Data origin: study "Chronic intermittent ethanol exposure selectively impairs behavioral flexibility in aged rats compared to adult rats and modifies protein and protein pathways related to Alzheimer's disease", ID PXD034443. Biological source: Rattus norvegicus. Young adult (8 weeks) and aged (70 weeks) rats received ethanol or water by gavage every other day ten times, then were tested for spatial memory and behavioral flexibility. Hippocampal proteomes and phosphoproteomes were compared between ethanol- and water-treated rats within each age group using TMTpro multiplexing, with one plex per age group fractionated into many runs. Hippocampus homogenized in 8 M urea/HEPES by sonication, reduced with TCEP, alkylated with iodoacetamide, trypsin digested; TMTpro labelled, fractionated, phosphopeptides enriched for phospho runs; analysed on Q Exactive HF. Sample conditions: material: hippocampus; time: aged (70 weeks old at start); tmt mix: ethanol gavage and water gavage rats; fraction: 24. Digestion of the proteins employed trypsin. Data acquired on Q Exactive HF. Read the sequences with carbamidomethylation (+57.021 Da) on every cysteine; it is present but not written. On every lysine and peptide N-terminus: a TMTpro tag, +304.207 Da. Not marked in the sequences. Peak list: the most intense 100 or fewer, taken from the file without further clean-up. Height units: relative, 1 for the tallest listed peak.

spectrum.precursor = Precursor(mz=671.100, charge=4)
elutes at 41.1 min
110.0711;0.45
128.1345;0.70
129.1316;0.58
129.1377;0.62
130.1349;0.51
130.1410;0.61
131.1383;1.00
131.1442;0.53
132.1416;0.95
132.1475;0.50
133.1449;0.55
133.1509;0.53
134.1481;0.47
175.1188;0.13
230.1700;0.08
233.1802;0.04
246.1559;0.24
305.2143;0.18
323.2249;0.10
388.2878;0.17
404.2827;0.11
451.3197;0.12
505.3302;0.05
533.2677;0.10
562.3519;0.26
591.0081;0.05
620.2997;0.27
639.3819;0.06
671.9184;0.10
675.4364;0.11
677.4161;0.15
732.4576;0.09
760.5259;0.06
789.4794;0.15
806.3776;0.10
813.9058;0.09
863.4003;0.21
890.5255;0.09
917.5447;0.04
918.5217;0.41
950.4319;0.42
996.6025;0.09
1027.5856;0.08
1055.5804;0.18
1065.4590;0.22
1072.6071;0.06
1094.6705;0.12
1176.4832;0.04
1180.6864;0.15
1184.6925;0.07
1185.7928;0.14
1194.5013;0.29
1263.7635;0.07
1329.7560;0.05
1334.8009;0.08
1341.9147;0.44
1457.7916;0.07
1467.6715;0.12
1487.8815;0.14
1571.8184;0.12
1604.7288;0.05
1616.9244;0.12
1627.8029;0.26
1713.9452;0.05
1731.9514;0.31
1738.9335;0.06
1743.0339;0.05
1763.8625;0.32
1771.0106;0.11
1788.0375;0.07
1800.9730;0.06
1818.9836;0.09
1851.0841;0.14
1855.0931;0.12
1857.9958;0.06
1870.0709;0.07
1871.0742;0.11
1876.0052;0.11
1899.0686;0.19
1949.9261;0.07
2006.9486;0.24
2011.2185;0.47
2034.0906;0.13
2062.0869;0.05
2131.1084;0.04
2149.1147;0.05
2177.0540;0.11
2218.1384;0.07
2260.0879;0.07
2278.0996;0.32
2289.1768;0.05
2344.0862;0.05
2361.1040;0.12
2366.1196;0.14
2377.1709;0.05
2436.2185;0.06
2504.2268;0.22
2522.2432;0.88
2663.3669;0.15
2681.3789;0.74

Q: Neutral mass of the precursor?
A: 2680.371 Da, obtained as 4 × (m/z − 1.00728).

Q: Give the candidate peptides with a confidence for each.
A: VTGLGGEHKEDSGWSSAEAR (confidence 99%)

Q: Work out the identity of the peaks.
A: {"175.1188": "y1", "246.1559": "y2", "533.2677": "y5", "620.2997": "y6", "806.3776": "y7", "863.4003": "y8", "950.4319": "y9", "1065.4590": "y10", "1194.5013": "y11", "813.9058": "y12++", "1763.8625": "y13", "1949.9261": "y15", "2006.9486": "y16", "2177.0540": "y18", "2278.0996": "y19", "404.2827": "b1", "505.3302": "b2", "562.3519": "b3", "675.4364": "b4", "732.4576": "b5", "789.4794": "b6", "918.5217": "b7", "1055.5804": "b8", "1487.8815": "b9", "1616.9244": "b10", "1731.9514": "b11", "1818.9836": "b12", "1876.0052": "b13", "2062.0869": "b14", "2149.1147": "b15", "2436.2185": "b18", "1176.4832": "y11-H2O", "2260.0879": "y19-H2O", "1713.9452": "b11-H2O", "1800.9730": "b12-H2O", "1857.9958": "b13-H2O", "2131.1084": "b15-H2O", "2218.1384": "b16-H2O", "2289.1768": "b17-H2O", "890.5255": "a7", "1027.5856": "a8", "2034.0906": "a14", "2681.3789": "parent", "110.0711": "Imm-H", "305.2143": "whole tag", "128.1345": "reporter ion", "129.1316": "reporter ion", "129.1377": "reporter ion", "130.1349": "reporter ion", "130.1410": "reporter ion", "131.1383": "reporter ion", "131.1442": "reporter ion", "132.1416": "reporter ion", "132.1475": "reporter ion", "133.1449": "reporter ion", "133.1509": "reporter ion", "134.1481": "reporter ion"}

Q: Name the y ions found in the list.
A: y1, y2, y5, y6, y7, y8, y9, y10, y11, y12, y13, y15, y16, y18 and y19.

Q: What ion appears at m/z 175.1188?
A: m/z 175.1188 = y1; the last residue (R), charge 1+.

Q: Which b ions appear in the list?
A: b1, b2, b3, b4, b5, b6, b7, b8, b9, b10, b11, b12, b13, b14, b15 and b18.